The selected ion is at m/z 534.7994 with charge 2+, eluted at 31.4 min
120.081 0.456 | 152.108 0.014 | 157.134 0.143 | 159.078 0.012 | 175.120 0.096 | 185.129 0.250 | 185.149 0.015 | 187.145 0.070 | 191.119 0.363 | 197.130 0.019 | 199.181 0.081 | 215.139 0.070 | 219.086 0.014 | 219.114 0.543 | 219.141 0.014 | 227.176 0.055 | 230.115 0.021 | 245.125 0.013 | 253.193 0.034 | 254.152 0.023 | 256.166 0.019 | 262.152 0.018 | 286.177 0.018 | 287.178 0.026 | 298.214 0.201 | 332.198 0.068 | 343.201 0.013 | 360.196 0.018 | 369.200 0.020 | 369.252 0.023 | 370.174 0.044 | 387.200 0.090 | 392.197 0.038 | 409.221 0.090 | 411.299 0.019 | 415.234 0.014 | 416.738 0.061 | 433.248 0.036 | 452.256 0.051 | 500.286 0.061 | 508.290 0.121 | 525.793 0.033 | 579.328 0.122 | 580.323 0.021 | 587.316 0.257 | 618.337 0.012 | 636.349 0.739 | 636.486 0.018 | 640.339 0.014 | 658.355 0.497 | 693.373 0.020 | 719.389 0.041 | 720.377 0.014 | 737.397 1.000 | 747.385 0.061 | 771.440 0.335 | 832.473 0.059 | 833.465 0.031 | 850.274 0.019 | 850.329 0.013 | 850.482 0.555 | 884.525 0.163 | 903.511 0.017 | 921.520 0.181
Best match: FALTGAVFSR (almost certain)
Elemental formula: C50H77N13O13
Error: +7.4 ppm
Bonds covered: 9 of 9
Precursor neutral mass: 1067.584 Da
Residues whose order the peaks leave open: none
Fragment ions: {"immonium F": 120.081, "int. TG": 159.078, "y1": 175.120, "int. LT-28": 187.145, "a2": 191.119, "int. LT-18": 197.130, "int. LT": 215.139, "b2": 219.114, "int. TGA": 230.115, "y2-17": 245.125, "y2": 262.152, "int. ALT": 286.177, "b3": 332.198, "int. ALTG": 343.201, "y7-18^2": 360.196, "y7^2": 369.200, "y3-17": 392.197, "y3": 409.221, "b4-18": 415.234, "y8-18^2": 416.738, "b4": 433.248, "y9-18^2": 452.256, "y4": 508.290, "precursor-18^2": 525.793, "y5": 579.328, "y6-18": 618.337, "y6": 636.349, "y7-18": 719.389, "y7-17": 720.377, "y7": 737.397, "y8-18": 832.473, "y8": 850.482, "y9-18": 903.511, "y9": 921.520}
Probable co-eluting peptide: ALLLASLPDR, 2+, precursor 534.83. Ions: b2 185.129, b3 298.214, y3 387.200, b4 411.299, y4 500.286, y5 587.316, y6 658.355, y7 771.440, y8 884.525

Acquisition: Species in the dataset: Nitratidesulfovibrio vulgaris str. Hildenborough and Methanococcus maripaludis S2. The sample: material: whole cells; medium: CCMA medium, anaerobic, 37 °C; time: stationary phase. Proteins were cut into peptides with trypsin. Note that the data were acquired on Orbitrap Exploris 480 with HCD fragmentation.